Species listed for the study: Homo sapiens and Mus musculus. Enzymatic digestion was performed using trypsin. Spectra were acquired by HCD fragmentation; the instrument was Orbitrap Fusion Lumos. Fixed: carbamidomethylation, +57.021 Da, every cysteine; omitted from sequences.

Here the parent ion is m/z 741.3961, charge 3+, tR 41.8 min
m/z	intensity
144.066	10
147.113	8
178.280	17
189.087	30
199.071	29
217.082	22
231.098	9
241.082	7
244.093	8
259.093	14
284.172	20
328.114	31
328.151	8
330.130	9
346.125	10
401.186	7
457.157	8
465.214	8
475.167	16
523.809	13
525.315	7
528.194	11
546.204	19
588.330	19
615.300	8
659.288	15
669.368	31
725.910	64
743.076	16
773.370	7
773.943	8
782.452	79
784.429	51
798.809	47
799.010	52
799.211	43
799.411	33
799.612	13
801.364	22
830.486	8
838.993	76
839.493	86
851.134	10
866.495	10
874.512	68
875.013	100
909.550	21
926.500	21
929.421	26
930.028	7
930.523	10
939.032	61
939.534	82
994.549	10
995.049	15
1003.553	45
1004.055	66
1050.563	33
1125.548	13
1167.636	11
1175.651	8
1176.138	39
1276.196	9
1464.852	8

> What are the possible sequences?
DTEEALLINLRDSQVLQHK
Confidence in the match: 0.99
Other candidates: none in contention

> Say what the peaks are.
y1 at 147.113, y2 at 284.172, y4 at 525.315, y11^2+ at 669.368, y12^2+ at 725.910, y13^2+ at 782.452, y14^2+ at 838.993, y15^2+ at 874.512, y16^2+ at 939.032, y17^2+ at 1003.553, b2 at 217.082, b3 at 346.125, b4 at 475.167, b5 at 546.204, b6 at 659.288, y13-NH3^2+ at 773.943, y14-NH3^2+ at 830.486, y16-H2O^2+ at 930.028, y16-NH3^2+ at 930.523, y17-H2O^2+ at 994.549, y17-NH3^2+ at 995.049, b2-H2O at 199.071, b3-H2O at 328.114, b4-H2O at 457.157, b5-H2O at 528.194, a2 at 189.087, internal TE at 231.098, internal EE-H2O at 241.082, internal EE at 259.093, internal EEA at 330.130, y14^2+ M+1 at 839.493, y15^2+ M+1 at 875.013, y16^2+ M+1 at 939.534, y17^2+ M+1 at 1004.055